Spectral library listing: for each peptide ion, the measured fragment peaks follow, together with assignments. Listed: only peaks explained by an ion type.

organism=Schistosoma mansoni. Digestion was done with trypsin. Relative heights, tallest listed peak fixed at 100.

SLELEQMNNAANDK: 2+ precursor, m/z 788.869
1. 129.10 = 14.0% y1-H2O
2. 130.09 = 5.8% y1-NH3
3. 147.11 = 13.9% y1
4. 173.13 = 100.0% a2
5. 201.12 = 68.7% b2
6. 215.14 = 16.4% int LE-CO
7. 225.12 = 7.9% int LE-H2O
8. 240.10 = 7.1% int EQ-H2O
9. 243.13 = 19.1% int LE
10. 258.11 = 6.2% int EQ
11. 262.14 = 10.4% y2
12. 330.17 = 58.0% b3
13. 371.19 = 6.6% int LEQ
14. 376.18 = 21.0% y3
15. 430.19 = 4.0% y4-NH3
16. 443.25 = 8.5% b4
17. 447.22 = 30.7% y4
18. 518.26 = 16.8% y5
19. 572.29 = 3.5% b5
20. 632.30 = 19.5% y6
21. 729.31 = 7.4% y7-NH3
22. 746.34 = 35.6% y7
23. 860.36 = 5.6% y8-NH3
24. 877.38 = 43.4% y8
25. 987.43 = 4.1% y9-H2O
26. 988.41 = 23.6% y9-NH3
27. 1005.44 = 24.6% y9
28. 1116.47 = 7.0% y10-H2O
29. 1117.46 = 8.3% y10-NH3
30. 1134.49 = 42.5% y10
31. 1247.58 = 20.4% y11
Confidence in the match: 0.99

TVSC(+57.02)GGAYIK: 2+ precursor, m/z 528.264
1. 74.06 = 4.1% a1
2. 84.08 = 9.6% imm. K-NH3
3. 86.10 = 6.9% imm. L/I
4. 130.09 = 3.9% y1-NH3
5. 136.08 = 4.6% imm. Y
6. 147.11 = 6.2% y1
7. 173.13 = 100.0% a2
8. 201.12 = 15.6% b2
9. 242.19 = 2.5% y2-H2O
10. 248.07 = 2.5% int SC(+57.02)
11. 260.20 = 5.0% y2
12. 346.12 = 3.3% int C(+57.02)GGA
13. 349.15 = 4.0% int GGAY
14. 423.26 = 7.3% y3
15. 551.32 = 2.8% y5
16. 608.34 = 18.8% y6
17. 768.37 = 8.6% y7
18. 855.40 = 51.7% y8
Confidence in the match: 0.99

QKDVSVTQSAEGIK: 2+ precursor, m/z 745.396
1. 129.10 = 71.1% y1-H2O
2. 130.09 = 21.2% y1-NH3
3. 147.11 = 32.7% y1
4. 239.15 = 33.2% b2-H2O
5. 240.13 = 24.0% b2-NH3
6. 257.16 = 7.5% b2
7. 317.22 = 13.5% y3
8. 355.16 = 30.3% b3-NH3
9. 446.26 = 7.7% y4
10. 454.23 = 12.4% b4-NH3
11. 604.33 = 17.3% y6
12. 736.89 = 7.3% prec-NH3^2
13. 833.44 = 44.9% y8
14. 932.50 = 31.2% y9
15. 1019.54 = 100.0% y10
16. 1118.61 = 15.2% y11
17. 1233.63 = 61.3% y12
Confidence in the match: 0.99

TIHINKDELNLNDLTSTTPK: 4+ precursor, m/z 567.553
1. 187.14 = 35.0% a2
2. 200.14 = 8.1% int IN-CO
3. 215.14 = 6.9% b2
4. 223.16 = 7.6% int IH-CO
5. 226.16 = 10.8% y2-H2O
6. 228.13 = 11.7% int IN
7. 230.08 = 4.2% int ND
8. 244.17 = 74.0% y2
9. 251.15 = 8.5% int IH
10. 334.19 = 4.6% b3-H2O
11. 343.16 = 5.6% int LND
12. 345.21 = 9.4% y3
13. 352.20 = 35.1% b3
14. 373.17 = 6.2% int KDE
15. 446.26 = 8.7% y4
16. 465.28 = 9.4% b4
17. 533.29 = 48.4% y5
18. 579.33 = 9.0% b5
19. 616.33 = 5.5% y6-H2O
20. 634.34 = 100.0% y6
21. 747.43 = 7.5% y7
22. 822.45 = 7.6% b7
23. 844.44 = 6.2% y8-H2O
24. 862.45 = 5.6% y8
25. 951.49 = 7.6% b8
26. 1064.57 = 9.8% b9
27. 1161.60 = 5.4% b10-NH3
28. 1178.62 = 6.5% b10
Confidence in the match: 0.99